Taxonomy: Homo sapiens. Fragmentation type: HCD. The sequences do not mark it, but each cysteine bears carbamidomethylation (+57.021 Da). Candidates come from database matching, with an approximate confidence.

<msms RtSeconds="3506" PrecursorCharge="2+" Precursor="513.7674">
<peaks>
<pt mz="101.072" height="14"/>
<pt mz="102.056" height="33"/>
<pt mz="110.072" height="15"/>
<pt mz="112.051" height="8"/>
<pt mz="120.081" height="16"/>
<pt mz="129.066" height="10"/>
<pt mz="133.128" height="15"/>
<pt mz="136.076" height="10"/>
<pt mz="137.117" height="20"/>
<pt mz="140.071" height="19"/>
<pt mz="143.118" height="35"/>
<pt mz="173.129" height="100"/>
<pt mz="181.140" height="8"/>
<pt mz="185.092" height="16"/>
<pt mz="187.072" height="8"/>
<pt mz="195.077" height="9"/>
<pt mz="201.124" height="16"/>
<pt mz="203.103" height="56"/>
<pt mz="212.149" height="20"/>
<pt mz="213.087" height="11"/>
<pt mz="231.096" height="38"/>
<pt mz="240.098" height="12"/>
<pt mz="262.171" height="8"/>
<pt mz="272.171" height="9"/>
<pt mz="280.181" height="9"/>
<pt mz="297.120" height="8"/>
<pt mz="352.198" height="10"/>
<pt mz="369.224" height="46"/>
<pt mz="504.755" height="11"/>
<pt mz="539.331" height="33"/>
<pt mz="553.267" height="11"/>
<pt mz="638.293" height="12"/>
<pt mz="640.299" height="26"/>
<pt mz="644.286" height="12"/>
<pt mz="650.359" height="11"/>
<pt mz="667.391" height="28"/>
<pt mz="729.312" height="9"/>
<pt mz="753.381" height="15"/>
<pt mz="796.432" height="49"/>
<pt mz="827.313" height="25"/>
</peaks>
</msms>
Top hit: TEEQGIPRP
Match probability: 0.99
Modified residues: none | Calculated mass: 1025.5142 Da | Mass error: +5.9 ppm | Matched intensity: 46% | Bonds covered: 5 of 8 | Source protein: Apoptotic chromatin condensation inducer in the nucleus (ACIN1, Q9UKV3) | Protein positions: 1108-1116 | Species: Homo sapiens | Observed mass: 1025.520 Da | Order taken from the database: T1-E2, G5-I6, R8-P9
Fragment assignments: 101.072 is imm(Q); 102.056 is imm(E); 203.103 is a2; 213.087 is b2-H2O; 231.096 is b2; 272.171 is y2; 352.198 is y3-NH3; 369.224 is y3; 504.755 is p-H2O(2+); 539.331 is y5; 640.299 is b6-H2O; 650.359 is y6-NH3; 667.391 is y6; 796.432 is y7